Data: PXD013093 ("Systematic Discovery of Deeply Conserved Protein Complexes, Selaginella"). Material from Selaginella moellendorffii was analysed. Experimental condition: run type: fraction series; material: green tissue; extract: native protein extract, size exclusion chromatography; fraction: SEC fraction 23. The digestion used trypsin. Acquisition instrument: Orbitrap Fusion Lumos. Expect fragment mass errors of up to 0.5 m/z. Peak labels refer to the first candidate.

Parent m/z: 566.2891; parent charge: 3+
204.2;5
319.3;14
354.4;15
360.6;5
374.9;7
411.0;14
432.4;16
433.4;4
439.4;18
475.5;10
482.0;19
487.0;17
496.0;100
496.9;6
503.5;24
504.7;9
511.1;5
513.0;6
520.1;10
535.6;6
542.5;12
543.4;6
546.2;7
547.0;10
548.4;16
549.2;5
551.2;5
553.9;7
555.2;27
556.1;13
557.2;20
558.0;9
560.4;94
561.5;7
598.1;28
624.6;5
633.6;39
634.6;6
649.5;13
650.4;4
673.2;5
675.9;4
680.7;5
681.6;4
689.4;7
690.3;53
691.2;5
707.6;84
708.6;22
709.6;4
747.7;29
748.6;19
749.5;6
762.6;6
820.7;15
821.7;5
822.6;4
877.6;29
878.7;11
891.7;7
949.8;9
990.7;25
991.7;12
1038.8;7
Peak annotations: 319.3 -> y3 +DGK, 432.4 -> y4 +L, 503.5 -> y5 +A, 707.6 -> y7 +FG, 354.4 -> y7^2, 820.7 -> y8 +L, 411.0 -> y8^2, 949.8 -> y9 +E, 475.5 -> y9^2, 649.5 -> b5, 374.9 -> b6^2 +V, 877.6 -> b7 +E, 439.4 -> b7^2, 990.7 -> b8 +L, 496.0 -> b8^2, 598.1 -> b10^2 +FG, 633.6 -> b11^2 +A, 690.3 -> b12^2 +L, 747.7 -> b13^2 +D, 542.5 -> y6-18, 487.0 -> b8-18^2, 624.6 -> b11-18^2, 433.4 -> y4 M+1, 504.7 -> y5 M+1, 650.4 -> b5 M+1, 708.6 -> y7 M+1, 821.7 -> y8 M+1, 878.7 -> b7 M+1, 991.7 -> b8 M+1
Proposed peptides:
* SREEFVELFGALDGK (very strong)
Modified residues: none; Theoretical neutral mass: 1695.8468 Da; Mass error: -0.8 ppm; Backbone bonds with an ion: 8 of 14; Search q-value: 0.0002; Observed mass: 1695.845 Da; Stretches of unproven order: S1-F5, F9-G10, G14-K15